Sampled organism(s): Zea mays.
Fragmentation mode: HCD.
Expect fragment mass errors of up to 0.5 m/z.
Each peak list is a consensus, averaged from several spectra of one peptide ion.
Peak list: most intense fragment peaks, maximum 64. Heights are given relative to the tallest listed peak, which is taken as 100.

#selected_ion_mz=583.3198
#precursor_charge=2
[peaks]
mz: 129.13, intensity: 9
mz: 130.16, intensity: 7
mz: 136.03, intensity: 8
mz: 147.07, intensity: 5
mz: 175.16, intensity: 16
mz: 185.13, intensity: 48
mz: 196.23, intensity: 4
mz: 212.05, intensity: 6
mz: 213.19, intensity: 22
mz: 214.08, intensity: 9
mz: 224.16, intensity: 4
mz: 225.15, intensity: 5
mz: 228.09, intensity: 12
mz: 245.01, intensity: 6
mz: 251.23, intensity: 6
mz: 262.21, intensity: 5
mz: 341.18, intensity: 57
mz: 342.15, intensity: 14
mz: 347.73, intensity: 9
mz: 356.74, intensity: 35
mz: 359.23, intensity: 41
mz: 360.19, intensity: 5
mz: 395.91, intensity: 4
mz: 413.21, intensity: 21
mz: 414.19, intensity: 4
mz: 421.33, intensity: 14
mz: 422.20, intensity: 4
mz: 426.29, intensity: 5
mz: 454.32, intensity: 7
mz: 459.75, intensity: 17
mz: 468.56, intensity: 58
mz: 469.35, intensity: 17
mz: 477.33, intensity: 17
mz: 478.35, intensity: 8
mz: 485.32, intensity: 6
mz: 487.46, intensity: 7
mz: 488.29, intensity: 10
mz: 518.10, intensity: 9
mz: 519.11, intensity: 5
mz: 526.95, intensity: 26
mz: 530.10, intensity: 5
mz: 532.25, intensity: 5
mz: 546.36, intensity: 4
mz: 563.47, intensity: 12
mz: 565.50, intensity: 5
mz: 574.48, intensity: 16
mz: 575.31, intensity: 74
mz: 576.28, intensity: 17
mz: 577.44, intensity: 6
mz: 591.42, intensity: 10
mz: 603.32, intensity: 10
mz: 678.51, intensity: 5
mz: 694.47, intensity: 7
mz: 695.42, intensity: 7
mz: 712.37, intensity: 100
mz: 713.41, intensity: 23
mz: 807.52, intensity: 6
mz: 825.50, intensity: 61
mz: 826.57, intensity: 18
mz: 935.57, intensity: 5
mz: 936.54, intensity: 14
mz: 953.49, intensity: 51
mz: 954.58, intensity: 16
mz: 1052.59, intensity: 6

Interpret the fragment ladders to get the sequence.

In neutral form, the 2+ precursor at m/z 583.3198 has a mass of 1164.625 Da.

y-ion ladder, read starting at the C-terminus, from H2O plus a proton (19.018):
y1 175.16: +156.14 = R
y2 262.21: +87.05 = S
y3 359.23: +97.02 = P
y4 488.29: +129.06 = E
y5 575.31: +87.02 = S
y6 712.37: +137.06 = H
y7 825.50: +113.13 = L/I
y8 953.49: +127.99 = K/Q
y9 1052.59: +99.10 = V
From the last y ion to the whole peptide (MH+): 113.04 = L/I

The b ions, taken from the N-terminus, build up from a proton (1.007):
b2 213.19: +212.18 = maybe D + P, or L/I + V; order not shown
b3 341.18: +127.99 = K/Q
b4 454.32: +113.14 = L/I
b5 591.42: +137.10 = H
b6 678.51: +87.09 = S

For the matched peptide, IVQLHSEPSR, the calculated mass is 1164.625 Da. The steps do not tell L from I or K from Q, so the letters chosen there are not shown by the ladders.

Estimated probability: 99%
Annotated peaks: y1 175.16, a2 185.13, b2 213.19, y2 262.21, b3 341.18, y6-H2O++ 347.73, y6++ 356.74, y3 359.23, y3 M+1 360.19, y7++ 413.21, a4 426.29, b4 454.32, y8++ 477.33, y4 488.29, y9++ 526.95, p-H2O++ 574.48, y5 575.31, y5 M+1 576.28, b5 591.42, b6 678.51, y6-H2O 694.47, y6 712.37, y6 M+1 713.41, y7 825.50, y7 M+1 826.57, y8-H2O 935.57, y8-NH3 936.54, y8 953.49, y8 M+1 954.58, y9 1052.59